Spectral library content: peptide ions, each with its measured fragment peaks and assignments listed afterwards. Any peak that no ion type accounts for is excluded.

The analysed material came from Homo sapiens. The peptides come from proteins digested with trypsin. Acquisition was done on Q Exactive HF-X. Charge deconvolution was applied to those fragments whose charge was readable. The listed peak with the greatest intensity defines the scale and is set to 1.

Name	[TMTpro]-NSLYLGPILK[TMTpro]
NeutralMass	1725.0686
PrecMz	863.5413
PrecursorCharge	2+
Product m/z | INTENSITY | Ion
136.076 | 0.326 | immonium Y
305.214 | 0.327 | cleaved tag
419.258 | 0.295 | b1
451.320 | 0.940 | y1
478.296 | 0.091 | a2
506.290 | 0.492 | b2
564.405 | 0.529 | y2
591.380 | 0.262 | a3
601.364 | 0.111 | b3-18
619.374 | 0.734 | b3
754.443 | 0.244 | a4
774.542 | 0.474 | y4
782.438 | 1.000 | b4
831.564 | 0.849 | y5
867.525 | 0.090 | a5
895.522 | 0.616 | b5
944.647 | 0.286 | y6
952.543 | 0.509 | b6
1107.711 | 0.187 | y7
1134.688 | 0.088 | a8
1162.681 | 0.132 | b8
1275.768 | 0.131 | b9
1726.077 | 0.378 | precursor
Certainty: very strong

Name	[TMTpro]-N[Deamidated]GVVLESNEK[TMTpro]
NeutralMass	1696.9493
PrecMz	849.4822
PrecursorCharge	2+
Product m/z | INTENSITY | Ion
305.214 | 0.264 | cleaved tag
420.242 | 1.000 | b1
451.320 | 0.373 | y1
548.338 | 0.176 | a3
576.332 | 0.232 | b3
580.363 | 0.120 | y2
675.400 | 0.232 | b4
694.406 | 0.107 | y3
781.438 | 0.251 | y4
788.485 | 0.135 | b5
910.481 | 0.127 | y5
917.528 | 0.182 | b6
1023.566 | 0.179 | y6
1278.725 | 0.341 | y9
1697.955 | 0.479 | precursor
Certainty: very strong

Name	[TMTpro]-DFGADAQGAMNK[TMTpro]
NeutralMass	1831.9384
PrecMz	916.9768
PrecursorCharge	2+
Product m/z | INTENSITY | Ion
305.214 | 0.425 | cleaved tag
420.242 | 0.846 | b1
451.321 | 0.553 | y1
539.316 | 0.096 | a2
565.364 | 0.408 | y2
567.310 | 0.199 | b2
624.332 | 0.243 | b3
667.374 | 0.112 | a4
695.370 | 0.180 | b4
696.406 | 0.362 | y3
767.440 | 0.167 | y4
810.397 | 1.000 | b5
824.464 | 0.458 | y5
881.434 | 0.325 | b6
935.495 | 0.099 | y6-17
952.521 | 0.141 | y6
981.498 | 0.097 | a7
1009.493 | 0.371 | b7
1023.560 | 0.386 | y7
1066.513 | 0.312 | b8
1137.551 | 0.251 | b9
1268.590 | 0.146 | b10
1382.630 | 0.137 | b11
1413.713 | 0.150 | y11
Certainty: very strong

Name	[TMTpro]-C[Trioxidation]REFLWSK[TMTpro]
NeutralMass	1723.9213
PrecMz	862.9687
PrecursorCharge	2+
Product m/z | INTENSITY | Ion
112.087 | 0.206 | immonium R-17
305.214 | 0.787 | cleaved tag
451.321 | 1.000 | y1
538.353 | 0.604 | y2
595.284 | 0.242 | b2-17
724.328 | 0.197 | b3-17
724.432 | 0.613 | y3
837.517 | 0.278 | y4
860.432 | 0.383 | a4
888.422 | 0.654 | b4
973.513 | 0.382 | a5
1001.508 | 0.486 | b5
1187.582 | 0.296 | b6
1269.728 | 0.641 | y7
1724.921 | 0.720 | precursor
Certainty: strong

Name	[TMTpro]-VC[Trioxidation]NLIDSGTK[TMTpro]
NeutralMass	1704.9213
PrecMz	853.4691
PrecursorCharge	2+
Product m/z | INTENSITY | Ion
305.214 | 0.215 | cleaved tag
376.288 | 0.218 | a1
404.283 | 1.000 | b1
451.320 | 0.222 | y1
552.369 | 0.060 | y2
555.277 | 0.096 | b2
609.390 | 0.107 | y3
641.325 | 0.053 | a3
669.320 | 0.202 | b3
678.412 | 0.026 | y4-18
696.422 | 0.219 | y4
782.405 | 0.099 | b4
793.439 | 0.036 | y5-18
811.449 | 0.278 | y5
906.522 | 0.027 | y6-18
924.533 | 0.152 | y6
1037.617 | 0.088 | y7
1134.632 | 0.025 | y8-17
1151.662 | 0.076 | y8
Certainty: strong